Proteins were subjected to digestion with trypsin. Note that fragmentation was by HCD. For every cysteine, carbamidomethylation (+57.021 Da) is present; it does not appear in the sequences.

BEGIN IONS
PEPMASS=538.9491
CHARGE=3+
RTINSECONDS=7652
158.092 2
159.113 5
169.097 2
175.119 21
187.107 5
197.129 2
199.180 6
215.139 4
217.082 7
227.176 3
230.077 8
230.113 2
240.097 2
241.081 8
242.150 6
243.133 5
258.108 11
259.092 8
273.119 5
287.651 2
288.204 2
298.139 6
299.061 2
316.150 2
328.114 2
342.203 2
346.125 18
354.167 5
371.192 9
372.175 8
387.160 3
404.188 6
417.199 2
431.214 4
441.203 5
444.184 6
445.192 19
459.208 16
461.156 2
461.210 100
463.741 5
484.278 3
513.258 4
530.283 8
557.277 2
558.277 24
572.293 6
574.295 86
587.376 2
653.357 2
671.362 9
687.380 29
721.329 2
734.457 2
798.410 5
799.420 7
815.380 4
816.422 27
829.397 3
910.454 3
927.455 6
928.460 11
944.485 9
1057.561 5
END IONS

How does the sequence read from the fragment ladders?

The 3+ precursor ion, m/z 538.9491, has neutral mass 1613.825 Da.

The y series goes from the C-terminus, and its starting value is water plus a proton (19.018):
y1 175.119: +156.101 = R
y3 404.188: +229.069 = a gap that fits D + N (order open)
y4 461.210: +57.022 = G
y5 574.295: +113.085 = L/I
y6 687.380: +113.085 = L/I
y7 816.422: +129.042 = E
y8 944.485: +128.063 = Q
y9 1057.561: +113.076 = L/I
From the last y ion to the intact peptide (MH+): 557.27 = unidentified residues

b ions in order from the N-terminus, measured from a proton (1.007):
b2 187.107: +186.100 = a gap that fits S + V (order open)
b3 316.150: +129.043 = E
b4 445.192: +129.042 = E
b5 558.277: +113.085 = L/I
b6 671.362: +113.085 = L/I
b7 799.420: +128.058 = Q
b8 928.460: +129.040 = E

Result: <gap 186.100>EELLQELLG<gap 229.069>R, incomplete where a mass is shown. Leu and Ile weigh the same, so both are written L.

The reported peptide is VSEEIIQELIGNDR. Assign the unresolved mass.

- VS: calculated 186.100, observed 186.100
- ND: calculated 229.070, observed 229.069
Peptide mass: 1613.826 Da (calculated).

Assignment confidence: 99%
Annotation: 461.210 is y4; 574.295 is y5; 687.380 is y6; 816.422 is y7; 558.277 is b5; 175.119 is y1; 445.192 is b4; 346.125 is int(SEE); 459.208 is int(SEEI); 258.108 is int(QE); 928.460 is b8; 671.362 is b6; 371.192 is int(IQE); 944.485 is y8; 241.081 is int(EE-H2O); 372.175 is int(EEI); 530.283 is a5; 230.077 is int(ND); 259.092 is int(EE); 799.420 is b7; 217.082 is int(SE); 444.184 is y4-NH3; 199.180 is int(II-CO); 927.455 is y8-NH3; 242.150 is int(IQ); 404.188 is y3; 298.139 is b3-H2O; 159.113 is a2; 187.107 is b2; 243.133 is int(EI); 354.167 is int(EEI-H2O); 463.741 is y8-H2O^2+; 798.410 is y7-H2O; 273.119 is y2-NH3; 1057.561 is y9; 215.139 is int(EI-CO); 910.454 is b8-H2O; 387.160 is y3-NH3; 484.278 is int(EIIQ); 227.176 is int(II); 653.357 is b6-H2O; 316.150 is b3; 169.097 is b2-H2O; 417.199 is a4; 240.097 is int(QE-H2O); 328.114 is int(SEE-H2O); 158.092 is y1-NH3; 230.113 is int(QE-CO); 287.651 is y5^2+